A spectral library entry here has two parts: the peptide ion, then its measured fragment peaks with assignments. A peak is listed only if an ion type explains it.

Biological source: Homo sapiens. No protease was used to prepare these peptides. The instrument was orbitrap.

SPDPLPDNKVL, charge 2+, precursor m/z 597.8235
84.082 29 immonium K-NH3
86.097 56 immonium L/I
132.102 19 y1
157.097 50 a2
185.093 58 b2
282.111 18 b3-H2O
300.120 100 b3
397.172 19 b4
423.226 20 internal PDPL
455.225 70 internal PDNK
482.262 38 a5
510.258 50 b5
554.294 59 internal PDNKV
685.389 87 y6
895.527 62 y8
How sure: confident

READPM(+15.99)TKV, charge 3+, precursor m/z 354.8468
84.045 5 immonium E-H2O
84.082 16 immonium K-NH3
88.040 13 immonium D
104.054 19 immonium M
118.087 8 y1
230.151 8 internal TK
245.097 8 internal PM(+15.99)
246.182 6 y2
286.151 14 b2
287.651 5 y5-NH3(2+)
347.232 7 y3
357.189 20 b3
430.269 6 y4-CH4SO
455.191 6 b4-NH3
472.216 100 b4
494.265 9 y4
527.320 23 y5-CH4SO
591.321 43 y5
How sure: confident

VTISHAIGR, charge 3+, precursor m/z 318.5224
72.082 95 immonium V
74.061 6 immonium T
86.097 16 immonium L/I
110.072 12 immonium H
173.129 11 a2
175.119 6 y1
187.144 44 internal TI-CO
209.103 3 internal HA
215.139 6 internal TI
225.099 12 internal SH
232.140 3 y2
296.136 4 internal SHA
345.224 11 y3
416.262 41 y4
553.319 50 y5
622.340 8 y6-H2O
640.353 100 y6
753.437 12 y7
854.482 13 y8
How sure: confident